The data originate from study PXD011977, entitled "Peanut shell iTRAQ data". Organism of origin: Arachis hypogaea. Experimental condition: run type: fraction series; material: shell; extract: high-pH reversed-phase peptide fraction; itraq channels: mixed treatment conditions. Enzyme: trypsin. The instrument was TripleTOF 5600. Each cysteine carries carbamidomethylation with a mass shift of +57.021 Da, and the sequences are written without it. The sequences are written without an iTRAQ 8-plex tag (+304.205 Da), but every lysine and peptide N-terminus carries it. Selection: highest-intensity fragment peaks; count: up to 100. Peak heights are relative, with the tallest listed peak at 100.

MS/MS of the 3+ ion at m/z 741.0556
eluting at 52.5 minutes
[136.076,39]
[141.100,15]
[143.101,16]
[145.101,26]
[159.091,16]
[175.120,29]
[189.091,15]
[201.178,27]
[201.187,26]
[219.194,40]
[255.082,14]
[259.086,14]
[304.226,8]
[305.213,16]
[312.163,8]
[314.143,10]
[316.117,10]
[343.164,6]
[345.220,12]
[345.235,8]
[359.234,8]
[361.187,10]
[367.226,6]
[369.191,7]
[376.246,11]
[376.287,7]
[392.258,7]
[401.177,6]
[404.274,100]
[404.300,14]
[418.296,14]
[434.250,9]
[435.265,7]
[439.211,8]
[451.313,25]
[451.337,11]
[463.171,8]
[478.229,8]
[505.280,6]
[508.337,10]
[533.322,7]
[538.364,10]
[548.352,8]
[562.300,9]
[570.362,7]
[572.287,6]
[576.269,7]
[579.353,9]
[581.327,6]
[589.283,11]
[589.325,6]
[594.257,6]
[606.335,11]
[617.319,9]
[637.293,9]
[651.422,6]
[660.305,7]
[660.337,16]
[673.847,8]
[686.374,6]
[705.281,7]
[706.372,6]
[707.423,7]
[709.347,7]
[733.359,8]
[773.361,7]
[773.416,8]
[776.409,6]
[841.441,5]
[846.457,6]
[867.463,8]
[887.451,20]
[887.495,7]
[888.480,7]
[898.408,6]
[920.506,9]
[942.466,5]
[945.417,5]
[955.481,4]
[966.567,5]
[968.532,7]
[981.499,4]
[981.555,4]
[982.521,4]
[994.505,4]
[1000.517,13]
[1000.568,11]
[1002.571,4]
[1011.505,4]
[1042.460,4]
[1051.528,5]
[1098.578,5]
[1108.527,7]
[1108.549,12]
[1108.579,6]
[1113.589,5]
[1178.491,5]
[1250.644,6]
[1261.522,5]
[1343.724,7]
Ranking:
* VPSYDNQLLNLAEDLGR | 0.99
PTMs: only the fixed ones | Theoretical neutral mass: 2220.1693 Da | Matched intensity: 28% | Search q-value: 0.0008 | Observed mass: 2220.145 Da
Annotation:
175.120,y1
345.220,y3
589.283,y5
660.337,y6
773.416,y7
887.451,y8
1000.517,y9
404.274,b1
1108.549,b7
982.521,y9-H2O
570.362,b3-H2O
376.287,a1
705.281,PSYDNQ internal
136.076,Y immonium
305.213,intact tag